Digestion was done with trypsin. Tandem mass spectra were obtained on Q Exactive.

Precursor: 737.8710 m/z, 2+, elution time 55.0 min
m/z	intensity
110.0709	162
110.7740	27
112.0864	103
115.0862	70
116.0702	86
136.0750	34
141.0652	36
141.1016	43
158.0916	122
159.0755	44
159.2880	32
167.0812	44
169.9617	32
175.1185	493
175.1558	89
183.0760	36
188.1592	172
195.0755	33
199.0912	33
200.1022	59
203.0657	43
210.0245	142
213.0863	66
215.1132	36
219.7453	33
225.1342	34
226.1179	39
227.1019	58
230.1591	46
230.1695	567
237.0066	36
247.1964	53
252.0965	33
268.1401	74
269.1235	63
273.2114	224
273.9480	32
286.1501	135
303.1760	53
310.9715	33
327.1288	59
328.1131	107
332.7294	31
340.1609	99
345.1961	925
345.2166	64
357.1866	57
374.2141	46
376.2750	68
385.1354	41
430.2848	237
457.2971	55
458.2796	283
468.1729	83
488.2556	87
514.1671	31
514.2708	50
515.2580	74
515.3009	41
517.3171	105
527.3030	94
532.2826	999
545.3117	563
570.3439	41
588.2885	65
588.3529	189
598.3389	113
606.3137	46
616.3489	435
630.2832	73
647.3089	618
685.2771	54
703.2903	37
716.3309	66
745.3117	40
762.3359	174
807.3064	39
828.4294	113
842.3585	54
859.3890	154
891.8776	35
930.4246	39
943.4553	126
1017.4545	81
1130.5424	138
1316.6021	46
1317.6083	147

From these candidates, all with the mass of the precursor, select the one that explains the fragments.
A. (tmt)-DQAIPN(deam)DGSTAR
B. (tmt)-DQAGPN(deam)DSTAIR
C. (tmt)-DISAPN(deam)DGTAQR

Final answer: C, (tmt)-DISAPN(deam)DGTAQR. Matched fragment ions of the b and y series: 3 for A, 3 for B and 16 for C.

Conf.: 99%
Peak labels: 112.0864 = imm R-NH3, 141.0652 = SA-H2O internal, 158.0916 = y(1)-NH3, 159.0755 = SA internal, 175.1185 = y(1), 200.1022 = AQ internal, 213.0863 = PN(deam) internal, 230.1695 = whole tag, 286.1501 = y(2)-NH3, 303.1760 = y(2), 328.1131 = PN(deam)D internal, 345.1961 = b(1), 357.1866 = y(3)-NH3, 374.2141 = y(3), 385.1354 = PN(deam)DG internal, 430.2848 = a(2), 458.2796 = b(2), 514.2708 = y(5)-H2O, 515.2580 = y(5)-NH3, 517.3171 = a(3), 527.3030 = b(3)-H2O, 532.2826 = y(5), 545.3117 = b(3), 588.3529 = a(4), 598.3389 = b(4)-H2O, 616.3489 = b(4), 630.2832 = y(6)-NH3, 647.3089 = y(6), 745.3117 = y(7)-NH3, 762.3359 = y(7), 828.4294 = b(6), 842.3585 = y(8)-NH3, 859.3890 = y(8), 930.4246 = y(9), 943.4553 = b(7), 1017.4545 = y(10), 1130.5424 = y(11)